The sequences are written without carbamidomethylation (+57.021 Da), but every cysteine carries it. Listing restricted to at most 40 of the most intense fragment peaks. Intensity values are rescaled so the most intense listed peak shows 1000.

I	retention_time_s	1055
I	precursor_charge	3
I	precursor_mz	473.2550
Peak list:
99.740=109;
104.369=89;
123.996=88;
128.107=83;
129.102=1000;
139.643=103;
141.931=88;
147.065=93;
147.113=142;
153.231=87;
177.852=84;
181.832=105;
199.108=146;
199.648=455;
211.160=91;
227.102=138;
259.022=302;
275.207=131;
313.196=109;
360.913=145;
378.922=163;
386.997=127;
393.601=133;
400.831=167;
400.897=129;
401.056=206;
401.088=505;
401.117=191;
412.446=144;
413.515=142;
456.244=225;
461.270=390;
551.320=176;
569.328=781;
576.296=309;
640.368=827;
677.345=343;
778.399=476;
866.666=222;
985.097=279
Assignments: 147.113: y1+ | 275.207: y2+ | 461.270: y4+ | 576.296: y5+ | 677.345: y6+ | 778.399: y7+ | 456.244: b4+ | 569.328: b5+ | 640.368: b6+ | 129.102: y1-H2O+ | 551.320: b5-H2O+
Likeliest peptide: KPETIATTN[Deamidated]GEKK - very strong
Elemental formula: C60H104N16O23
Calculated monoisotopic mass: 1416.7460 Da
Precursor mass error: -2.0 ppm
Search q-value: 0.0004
Measured neutral mass: 1416.743 Da
Stretches of unproven order: K1-T4, G10-E11

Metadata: Species: Schistosoma mansoni. Experimental condition: material: esophageal fragment of adult worm; time: adult, 45 days after mouse infection. Proteins were digested with trypsin. Measurements were performed with Q Exactive HF as the instrument.